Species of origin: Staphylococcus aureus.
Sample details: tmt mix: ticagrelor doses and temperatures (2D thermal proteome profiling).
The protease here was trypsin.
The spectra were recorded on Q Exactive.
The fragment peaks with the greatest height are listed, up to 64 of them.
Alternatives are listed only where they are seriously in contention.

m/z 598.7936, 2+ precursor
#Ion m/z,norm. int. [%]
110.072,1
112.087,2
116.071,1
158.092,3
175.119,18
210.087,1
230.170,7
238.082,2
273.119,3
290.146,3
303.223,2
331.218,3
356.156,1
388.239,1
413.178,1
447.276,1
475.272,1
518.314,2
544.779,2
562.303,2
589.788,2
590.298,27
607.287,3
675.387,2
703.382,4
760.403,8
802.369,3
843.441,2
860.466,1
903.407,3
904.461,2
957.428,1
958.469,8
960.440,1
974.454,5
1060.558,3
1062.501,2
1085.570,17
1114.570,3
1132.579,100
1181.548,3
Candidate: [TMT6plex]-TGSDLGM[Oxidation]DR [99%]
PTMs: a TMT 6/10/11-plex tag on the N-terminus and oxidation on M7 | Molecular formula: C44[13C]4H82N13[15N]O19S | Calculated mass: 1195.5706 Da | Precursor error: +1.7 ppm | Intensity explained: 41% | Bond coverage: 8 of 8 | From protein: Uridylate kinase (pyrH, P65935) | Taxon: Staphylococcus aureus | Residues the ladder does not order: none
Fragment matches: 112.087 (imm. R-NH3), 158.092 (y_1-NH3+), 175.119 (y_1+), 230.170 (cleaved tag), 273.119 (y_2-NH3+), 290.146 (y_2+), 303.223 (a_1+), 331.218 (b_1+), 388.239 (b_2+), 447.276 (a_3+), 475.272 (b_3+), 562.303 (a_4+), 589.788 (prec-H2O++), 590.298 (b_4+), 607.287 (y_5+), 675.387 (a_5+), 703.382 (b_5+), 760.403 (b_6+), 802.369 (y_8-CH4SO+), 843.441 (b_7-CH4SO+), 958.469 (b_8-CH4SO+)